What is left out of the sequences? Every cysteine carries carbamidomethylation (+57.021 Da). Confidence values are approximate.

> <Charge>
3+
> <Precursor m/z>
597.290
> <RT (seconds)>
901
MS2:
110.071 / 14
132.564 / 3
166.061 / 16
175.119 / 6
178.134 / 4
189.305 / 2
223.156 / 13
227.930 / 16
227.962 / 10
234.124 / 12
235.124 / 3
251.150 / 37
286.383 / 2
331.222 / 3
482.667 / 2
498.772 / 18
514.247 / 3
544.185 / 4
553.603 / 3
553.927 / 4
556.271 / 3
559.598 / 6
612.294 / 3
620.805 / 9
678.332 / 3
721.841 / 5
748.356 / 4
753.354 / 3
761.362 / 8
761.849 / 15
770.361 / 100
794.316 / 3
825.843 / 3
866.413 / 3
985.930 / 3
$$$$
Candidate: LHPSDEDIHTANERR (99%)
Monoisotopic mass: 1788.8503 Da; Bond coverage: 7 of 14; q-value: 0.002; Measured neutral mass: 1788.848 Da; Order not shown by the fragments: S4-D5, E6-D7, I8-E13
Peak assignments: {"175.12": "y1", "331.22": "y2", "498.77": "y8++", "620.81": "y10++", "721.84": "y12++", "770.36": "y13++", "559.60": "y14+++", "251.15": "b2", "612.29": "y10-NH3++", "761.36": "y13-H2O++", "761.85": "y13-NH3++", "223.16": "a2", "110.07": "H immonium"}

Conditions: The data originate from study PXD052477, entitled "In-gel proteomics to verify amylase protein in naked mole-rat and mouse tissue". The study covers Mus musculus and Heterocephalus glaber. Conditions of this sample: extract: in-gel tryptic digest. Peptides were produced with trypsin as the protease. Instrument and fragmentation method: Orbitrap Exploris 480, HCD.